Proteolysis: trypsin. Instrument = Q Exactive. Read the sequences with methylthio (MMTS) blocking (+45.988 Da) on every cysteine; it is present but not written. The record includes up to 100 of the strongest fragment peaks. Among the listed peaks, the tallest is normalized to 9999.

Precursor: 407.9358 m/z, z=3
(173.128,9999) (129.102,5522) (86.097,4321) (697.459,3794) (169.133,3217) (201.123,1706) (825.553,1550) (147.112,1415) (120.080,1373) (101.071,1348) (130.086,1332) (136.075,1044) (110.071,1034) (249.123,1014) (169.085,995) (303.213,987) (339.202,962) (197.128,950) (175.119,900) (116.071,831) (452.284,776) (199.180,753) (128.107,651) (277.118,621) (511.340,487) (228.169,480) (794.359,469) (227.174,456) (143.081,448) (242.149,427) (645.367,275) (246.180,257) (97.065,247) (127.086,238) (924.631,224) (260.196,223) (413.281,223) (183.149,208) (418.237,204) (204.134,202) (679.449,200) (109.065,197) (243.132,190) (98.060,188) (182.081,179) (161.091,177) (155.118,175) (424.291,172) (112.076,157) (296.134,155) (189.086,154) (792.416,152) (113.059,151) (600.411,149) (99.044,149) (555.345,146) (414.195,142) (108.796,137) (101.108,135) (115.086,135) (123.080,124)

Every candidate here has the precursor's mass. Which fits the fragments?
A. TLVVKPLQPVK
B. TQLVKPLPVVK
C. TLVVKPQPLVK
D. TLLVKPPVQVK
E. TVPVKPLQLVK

Option: E; peptide: TVPVKPLQLVK. Matched b and y fragment ions: 3 for A, 3 for B, 3 for C, 2 for D and 9 for E.

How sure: firm, 99%
Explained peaks: 86.10 = Imm-L/I, 101.07 = Imm-Q, 101.11 = Imm-K, 129.10 = y1-H2O, 130.09 = y1-NH3, 147.11 = y1, 169.13 = internal VP-CO, 173.13 = a2, 197.13 = internal VP, 201.12 = b2, 228.17 = y2-H2O, 242.15 = internal LQ, 246.18 = y2, 339.20 = internal PLQ, 413.28 = y7^2+, 424.29 = internal VPVK, 452.28 = internal PLQL, 511.34 = y9^2+, 600.41 = y5, 697.46 = y6, 825.55 = y7, 924.63 = y8